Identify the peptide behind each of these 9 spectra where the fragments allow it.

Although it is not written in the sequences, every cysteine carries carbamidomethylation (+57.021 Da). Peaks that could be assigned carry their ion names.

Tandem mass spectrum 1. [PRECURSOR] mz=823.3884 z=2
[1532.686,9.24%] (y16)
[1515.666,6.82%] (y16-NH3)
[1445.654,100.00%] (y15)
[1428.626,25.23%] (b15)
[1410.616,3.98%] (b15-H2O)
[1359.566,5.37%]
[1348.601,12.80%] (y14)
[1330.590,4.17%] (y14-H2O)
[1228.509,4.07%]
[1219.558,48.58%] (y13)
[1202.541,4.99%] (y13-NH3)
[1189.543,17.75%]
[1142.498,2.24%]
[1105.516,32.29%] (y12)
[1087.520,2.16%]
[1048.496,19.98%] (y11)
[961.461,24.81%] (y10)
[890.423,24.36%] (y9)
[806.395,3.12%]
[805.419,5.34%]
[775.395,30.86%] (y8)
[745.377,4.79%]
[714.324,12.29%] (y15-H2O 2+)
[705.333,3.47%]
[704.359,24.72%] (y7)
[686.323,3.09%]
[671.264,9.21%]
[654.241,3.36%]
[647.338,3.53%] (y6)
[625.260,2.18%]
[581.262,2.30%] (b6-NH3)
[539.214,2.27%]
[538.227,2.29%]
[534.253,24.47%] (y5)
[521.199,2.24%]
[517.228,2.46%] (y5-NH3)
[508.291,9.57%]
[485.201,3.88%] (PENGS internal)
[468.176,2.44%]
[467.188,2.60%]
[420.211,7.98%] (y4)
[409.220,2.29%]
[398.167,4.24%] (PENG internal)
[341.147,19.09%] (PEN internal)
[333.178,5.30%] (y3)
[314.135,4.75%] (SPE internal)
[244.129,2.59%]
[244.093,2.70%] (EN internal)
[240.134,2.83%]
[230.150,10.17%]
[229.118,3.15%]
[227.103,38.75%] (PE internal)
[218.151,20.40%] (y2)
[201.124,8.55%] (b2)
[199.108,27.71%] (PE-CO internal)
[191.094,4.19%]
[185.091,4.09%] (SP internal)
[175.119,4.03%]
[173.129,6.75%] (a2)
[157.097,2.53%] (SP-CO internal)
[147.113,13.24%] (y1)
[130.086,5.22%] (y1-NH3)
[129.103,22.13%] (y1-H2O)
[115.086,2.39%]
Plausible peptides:
#1 ISPENGSADAGINSDAK 99%
Mods: none
Calculated mass: 1644.7591 Da
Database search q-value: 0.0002
Stretches of unproven order: none

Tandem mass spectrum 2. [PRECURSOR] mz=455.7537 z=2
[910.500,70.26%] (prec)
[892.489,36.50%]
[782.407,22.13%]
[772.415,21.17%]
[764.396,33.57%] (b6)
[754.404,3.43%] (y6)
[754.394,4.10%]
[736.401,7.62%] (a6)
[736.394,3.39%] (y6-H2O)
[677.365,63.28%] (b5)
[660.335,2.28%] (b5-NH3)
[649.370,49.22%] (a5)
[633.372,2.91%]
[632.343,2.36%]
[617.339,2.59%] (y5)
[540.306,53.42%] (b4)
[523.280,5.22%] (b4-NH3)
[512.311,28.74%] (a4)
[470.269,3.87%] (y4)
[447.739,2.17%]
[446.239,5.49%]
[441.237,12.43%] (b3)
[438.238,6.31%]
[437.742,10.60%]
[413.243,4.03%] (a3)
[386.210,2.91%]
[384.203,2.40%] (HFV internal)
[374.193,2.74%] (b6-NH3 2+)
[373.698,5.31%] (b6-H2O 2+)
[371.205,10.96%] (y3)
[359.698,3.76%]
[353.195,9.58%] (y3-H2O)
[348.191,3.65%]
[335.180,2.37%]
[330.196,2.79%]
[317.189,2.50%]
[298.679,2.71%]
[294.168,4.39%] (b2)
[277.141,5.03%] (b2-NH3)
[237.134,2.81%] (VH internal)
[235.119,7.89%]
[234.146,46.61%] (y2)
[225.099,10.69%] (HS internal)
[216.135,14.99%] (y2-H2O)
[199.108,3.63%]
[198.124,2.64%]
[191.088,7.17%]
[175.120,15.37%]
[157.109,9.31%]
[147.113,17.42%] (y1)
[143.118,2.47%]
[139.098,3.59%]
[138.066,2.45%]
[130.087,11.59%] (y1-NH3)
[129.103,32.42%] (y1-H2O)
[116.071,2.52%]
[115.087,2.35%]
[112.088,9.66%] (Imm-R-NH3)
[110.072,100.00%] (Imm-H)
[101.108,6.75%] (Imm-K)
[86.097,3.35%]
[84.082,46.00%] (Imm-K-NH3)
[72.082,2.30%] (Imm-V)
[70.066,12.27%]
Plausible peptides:
#1 RHFVHSK 99%
Mods: none
Calculated mass: 909.4933 Da
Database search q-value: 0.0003
Stretches of unproven order: none

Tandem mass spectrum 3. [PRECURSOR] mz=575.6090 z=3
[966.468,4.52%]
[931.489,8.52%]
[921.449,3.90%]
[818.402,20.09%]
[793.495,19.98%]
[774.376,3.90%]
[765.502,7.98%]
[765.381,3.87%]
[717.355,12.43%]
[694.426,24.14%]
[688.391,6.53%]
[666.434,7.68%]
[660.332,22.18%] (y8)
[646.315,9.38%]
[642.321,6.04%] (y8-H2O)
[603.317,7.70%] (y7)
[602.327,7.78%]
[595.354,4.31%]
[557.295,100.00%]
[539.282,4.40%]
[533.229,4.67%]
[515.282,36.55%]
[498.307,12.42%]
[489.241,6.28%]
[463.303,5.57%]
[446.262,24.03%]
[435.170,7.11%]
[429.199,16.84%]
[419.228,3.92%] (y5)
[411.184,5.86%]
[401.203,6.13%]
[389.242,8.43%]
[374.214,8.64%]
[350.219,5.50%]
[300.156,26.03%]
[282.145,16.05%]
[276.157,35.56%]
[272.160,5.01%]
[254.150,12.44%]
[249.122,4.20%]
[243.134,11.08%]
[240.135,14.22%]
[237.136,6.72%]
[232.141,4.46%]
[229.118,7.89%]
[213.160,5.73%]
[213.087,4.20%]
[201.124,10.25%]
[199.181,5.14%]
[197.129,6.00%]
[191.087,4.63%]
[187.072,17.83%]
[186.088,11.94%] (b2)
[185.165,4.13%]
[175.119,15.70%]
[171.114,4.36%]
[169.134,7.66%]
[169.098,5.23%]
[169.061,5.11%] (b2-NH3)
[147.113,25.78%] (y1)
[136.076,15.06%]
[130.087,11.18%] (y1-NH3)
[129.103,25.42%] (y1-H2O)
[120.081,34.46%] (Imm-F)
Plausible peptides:
#1 ANVEFFDELGSPGGASK 90%
Mods: none
Calculated mass: 1723.8053 Da
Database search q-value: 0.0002
Stretches of unproven order: A1-N2, V3-L9, S11-P12, G13-S16

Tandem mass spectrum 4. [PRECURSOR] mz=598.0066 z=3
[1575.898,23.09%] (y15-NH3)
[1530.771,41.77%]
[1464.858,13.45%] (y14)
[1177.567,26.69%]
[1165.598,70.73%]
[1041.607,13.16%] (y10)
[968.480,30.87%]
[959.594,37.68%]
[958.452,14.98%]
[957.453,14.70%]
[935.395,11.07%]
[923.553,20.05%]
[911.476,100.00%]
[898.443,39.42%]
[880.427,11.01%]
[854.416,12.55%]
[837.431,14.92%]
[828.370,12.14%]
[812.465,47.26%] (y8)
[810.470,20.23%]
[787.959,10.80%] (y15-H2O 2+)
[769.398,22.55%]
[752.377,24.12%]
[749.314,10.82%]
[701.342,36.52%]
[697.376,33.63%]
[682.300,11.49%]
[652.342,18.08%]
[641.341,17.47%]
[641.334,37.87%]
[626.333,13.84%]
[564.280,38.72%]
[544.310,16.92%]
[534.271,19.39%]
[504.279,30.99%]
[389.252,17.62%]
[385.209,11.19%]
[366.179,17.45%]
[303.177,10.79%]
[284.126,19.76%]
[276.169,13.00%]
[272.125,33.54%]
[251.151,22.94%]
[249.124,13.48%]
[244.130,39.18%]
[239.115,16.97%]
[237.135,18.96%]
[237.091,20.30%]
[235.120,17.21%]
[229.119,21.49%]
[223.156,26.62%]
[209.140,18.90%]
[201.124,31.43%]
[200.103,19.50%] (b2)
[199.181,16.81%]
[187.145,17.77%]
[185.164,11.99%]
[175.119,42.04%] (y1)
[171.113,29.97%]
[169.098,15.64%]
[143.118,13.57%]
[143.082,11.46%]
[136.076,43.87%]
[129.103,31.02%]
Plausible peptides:
#1 AQQPVNLTKPVAEAGIR 90%
Mods: none
Calculated mass: 1791.0003 Da
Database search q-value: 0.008
Stretches of unproven order: A1-Q2, P4-L7, T8-K9, P10-I16

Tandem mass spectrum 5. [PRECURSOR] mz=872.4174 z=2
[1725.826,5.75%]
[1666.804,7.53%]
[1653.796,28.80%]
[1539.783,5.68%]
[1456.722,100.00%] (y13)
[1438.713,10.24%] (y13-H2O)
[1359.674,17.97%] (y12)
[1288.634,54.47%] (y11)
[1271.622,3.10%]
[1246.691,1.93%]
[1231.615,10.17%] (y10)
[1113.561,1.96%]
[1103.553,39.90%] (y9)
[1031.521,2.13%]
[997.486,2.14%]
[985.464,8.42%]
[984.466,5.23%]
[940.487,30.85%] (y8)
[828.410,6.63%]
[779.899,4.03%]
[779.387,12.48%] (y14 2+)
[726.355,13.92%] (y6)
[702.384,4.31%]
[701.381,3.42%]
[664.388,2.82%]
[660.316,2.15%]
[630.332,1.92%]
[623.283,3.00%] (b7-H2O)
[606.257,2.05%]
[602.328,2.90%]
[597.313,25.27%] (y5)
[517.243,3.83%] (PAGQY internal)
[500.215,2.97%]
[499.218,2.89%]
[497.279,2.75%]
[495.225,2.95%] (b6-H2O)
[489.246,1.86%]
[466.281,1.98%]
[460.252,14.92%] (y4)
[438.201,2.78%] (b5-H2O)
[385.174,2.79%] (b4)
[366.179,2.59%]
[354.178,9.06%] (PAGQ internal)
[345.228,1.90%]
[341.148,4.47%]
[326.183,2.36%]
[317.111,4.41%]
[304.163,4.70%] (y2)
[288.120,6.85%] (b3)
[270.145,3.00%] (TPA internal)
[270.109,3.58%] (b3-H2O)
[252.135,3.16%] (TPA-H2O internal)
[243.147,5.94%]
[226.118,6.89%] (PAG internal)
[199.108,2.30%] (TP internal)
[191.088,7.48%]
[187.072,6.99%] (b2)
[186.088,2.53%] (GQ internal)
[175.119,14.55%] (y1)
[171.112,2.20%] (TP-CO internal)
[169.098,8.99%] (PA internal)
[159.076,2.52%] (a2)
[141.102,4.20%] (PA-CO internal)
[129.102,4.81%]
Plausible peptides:
#1 ADTPAGQYLTEHGVER 99%
Mods: none
Calculated mass: 1742.8224 Da
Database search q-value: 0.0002
Stretches of unproven order: A1-D2, L9-T10, G13-V14

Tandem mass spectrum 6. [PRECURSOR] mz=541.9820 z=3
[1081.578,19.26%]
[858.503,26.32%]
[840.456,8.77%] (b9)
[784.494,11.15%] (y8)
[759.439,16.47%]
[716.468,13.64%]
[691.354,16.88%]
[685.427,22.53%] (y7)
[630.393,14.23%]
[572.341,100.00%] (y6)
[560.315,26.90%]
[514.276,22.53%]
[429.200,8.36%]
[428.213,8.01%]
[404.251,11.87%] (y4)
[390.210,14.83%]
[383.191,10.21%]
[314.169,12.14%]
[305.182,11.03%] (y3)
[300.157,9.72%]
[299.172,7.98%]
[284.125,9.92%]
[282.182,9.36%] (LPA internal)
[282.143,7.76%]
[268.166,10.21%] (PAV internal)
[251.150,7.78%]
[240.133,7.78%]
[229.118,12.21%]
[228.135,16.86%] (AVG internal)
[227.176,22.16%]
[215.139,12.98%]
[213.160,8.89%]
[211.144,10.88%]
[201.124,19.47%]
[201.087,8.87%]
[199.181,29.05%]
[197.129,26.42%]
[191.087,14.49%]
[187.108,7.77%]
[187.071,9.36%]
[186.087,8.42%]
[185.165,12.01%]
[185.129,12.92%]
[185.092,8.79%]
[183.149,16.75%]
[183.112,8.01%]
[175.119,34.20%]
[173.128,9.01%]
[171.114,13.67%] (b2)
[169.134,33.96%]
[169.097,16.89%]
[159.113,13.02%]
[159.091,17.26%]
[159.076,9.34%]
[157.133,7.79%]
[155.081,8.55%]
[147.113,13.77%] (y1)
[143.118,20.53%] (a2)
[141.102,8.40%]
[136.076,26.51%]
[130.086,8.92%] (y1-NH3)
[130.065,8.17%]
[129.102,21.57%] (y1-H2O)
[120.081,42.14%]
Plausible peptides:
#1 LGVTVDPSAVLPAVGTK 90%
Mods: none
Calculated mass: 1622.9243 Da
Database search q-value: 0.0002
Stretches of unproven order: L1-G2, V3-A9, P12-A13, G15-T16

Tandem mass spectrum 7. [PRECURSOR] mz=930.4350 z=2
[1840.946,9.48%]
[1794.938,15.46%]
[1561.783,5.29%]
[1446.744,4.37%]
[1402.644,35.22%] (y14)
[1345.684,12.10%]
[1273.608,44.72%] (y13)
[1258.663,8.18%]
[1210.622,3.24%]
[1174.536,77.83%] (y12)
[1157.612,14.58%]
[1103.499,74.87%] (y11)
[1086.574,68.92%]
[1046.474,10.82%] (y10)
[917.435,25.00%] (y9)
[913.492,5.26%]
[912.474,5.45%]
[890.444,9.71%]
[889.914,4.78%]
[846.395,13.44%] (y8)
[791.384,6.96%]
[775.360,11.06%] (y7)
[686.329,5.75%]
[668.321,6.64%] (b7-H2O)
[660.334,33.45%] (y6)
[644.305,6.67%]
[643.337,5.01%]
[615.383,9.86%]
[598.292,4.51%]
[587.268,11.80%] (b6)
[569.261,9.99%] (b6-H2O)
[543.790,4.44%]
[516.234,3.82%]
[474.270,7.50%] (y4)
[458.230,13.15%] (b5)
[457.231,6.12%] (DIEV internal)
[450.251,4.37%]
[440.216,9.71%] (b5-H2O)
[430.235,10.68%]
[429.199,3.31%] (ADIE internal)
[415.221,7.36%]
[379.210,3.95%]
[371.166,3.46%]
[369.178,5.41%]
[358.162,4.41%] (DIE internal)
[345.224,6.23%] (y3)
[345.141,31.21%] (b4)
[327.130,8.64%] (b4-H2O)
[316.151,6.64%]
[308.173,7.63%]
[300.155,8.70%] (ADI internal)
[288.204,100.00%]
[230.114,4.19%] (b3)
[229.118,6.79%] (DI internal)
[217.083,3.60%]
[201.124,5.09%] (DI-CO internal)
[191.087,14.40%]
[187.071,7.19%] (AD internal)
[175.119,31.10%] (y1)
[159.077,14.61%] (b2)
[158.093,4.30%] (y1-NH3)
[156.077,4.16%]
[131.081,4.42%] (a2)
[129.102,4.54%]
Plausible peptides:
#1 SAADIEVAGEAADGEEAVR 99%
Mods: none
Calculated mass: 1858.8545 Da
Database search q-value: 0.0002
Stretches of unproven order: S1-A2, G14-E15, A17-V18

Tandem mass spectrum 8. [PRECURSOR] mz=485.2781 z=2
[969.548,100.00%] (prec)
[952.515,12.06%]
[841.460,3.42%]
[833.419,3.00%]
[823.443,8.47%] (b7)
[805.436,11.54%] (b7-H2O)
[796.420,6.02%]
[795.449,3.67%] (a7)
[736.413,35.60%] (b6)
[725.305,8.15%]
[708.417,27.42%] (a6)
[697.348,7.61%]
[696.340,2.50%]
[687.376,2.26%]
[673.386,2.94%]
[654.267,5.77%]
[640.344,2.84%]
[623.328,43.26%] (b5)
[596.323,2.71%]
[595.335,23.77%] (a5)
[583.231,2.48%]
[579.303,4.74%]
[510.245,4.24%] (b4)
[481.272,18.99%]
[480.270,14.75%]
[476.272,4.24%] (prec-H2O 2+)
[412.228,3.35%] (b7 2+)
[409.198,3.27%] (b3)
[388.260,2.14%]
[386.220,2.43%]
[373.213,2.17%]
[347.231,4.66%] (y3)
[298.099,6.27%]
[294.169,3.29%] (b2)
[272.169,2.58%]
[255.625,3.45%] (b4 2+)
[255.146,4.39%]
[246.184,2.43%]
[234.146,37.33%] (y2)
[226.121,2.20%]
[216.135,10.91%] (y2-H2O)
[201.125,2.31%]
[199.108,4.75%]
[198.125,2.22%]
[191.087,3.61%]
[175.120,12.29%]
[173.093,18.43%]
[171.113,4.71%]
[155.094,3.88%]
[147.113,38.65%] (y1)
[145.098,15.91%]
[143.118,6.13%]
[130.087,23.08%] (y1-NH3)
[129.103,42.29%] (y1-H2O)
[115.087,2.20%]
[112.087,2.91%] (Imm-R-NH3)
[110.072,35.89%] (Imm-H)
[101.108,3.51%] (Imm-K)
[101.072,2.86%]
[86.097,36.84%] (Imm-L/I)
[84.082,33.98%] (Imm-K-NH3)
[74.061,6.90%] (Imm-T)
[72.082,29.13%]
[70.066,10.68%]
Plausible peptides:
#1 HRDTLLSK 99%
Mods: none
Calculated mass: 968.5403 Da
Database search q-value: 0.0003
Stretches of unproven order: H1-R2

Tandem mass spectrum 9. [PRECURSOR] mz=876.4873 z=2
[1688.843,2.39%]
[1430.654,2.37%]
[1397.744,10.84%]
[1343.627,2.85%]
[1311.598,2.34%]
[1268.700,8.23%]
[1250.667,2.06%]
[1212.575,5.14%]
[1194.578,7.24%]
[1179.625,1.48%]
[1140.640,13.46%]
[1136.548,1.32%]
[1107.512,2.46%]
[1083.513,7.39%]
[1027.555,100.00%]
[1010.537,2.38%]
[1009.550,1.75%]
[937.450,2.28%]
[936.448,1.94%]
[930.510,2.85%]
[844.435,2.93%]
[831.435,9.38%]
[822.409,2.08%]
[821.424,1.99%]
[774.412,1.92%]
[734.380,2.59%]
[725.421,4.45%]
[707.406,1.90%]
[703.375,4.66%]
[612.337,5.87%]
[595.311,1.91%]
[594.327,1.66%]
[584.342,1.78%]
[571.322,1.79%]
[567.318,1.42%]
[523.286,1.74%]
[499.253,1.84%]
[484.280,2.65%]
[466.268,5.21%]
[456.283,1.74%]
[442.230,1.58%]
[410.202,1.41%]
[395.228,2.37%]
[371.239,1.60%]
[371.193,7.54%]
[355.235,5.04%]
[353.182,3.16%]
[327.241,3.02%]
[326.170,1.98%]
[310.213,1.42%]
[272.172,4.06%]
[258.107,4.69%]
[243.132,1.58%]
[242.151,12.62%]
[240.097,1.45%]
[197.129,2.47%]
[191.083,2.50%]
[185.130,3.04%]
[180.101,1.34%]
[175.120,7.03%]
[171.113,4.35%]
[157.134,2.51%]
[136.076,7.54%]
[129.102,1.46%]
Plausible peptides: none found

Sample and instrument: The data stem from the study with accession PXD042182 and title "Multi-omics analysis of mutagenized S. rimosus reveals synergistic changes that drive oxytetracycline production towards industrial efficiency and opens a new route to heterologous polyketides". Origin (species): Streptomyces rimosus subsp. rimosus. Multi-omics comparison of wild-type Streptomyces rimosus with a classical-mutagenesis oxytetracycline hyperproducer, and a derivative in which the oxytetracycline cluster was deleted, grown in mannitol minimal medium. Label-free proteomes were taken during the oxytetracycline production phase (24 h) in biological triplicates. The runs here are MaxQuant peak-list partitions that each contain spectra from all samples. Protease: trypsin. Acquisition was done on Q Exactive HF. Note that fragments of known charge are reported as if singly charged.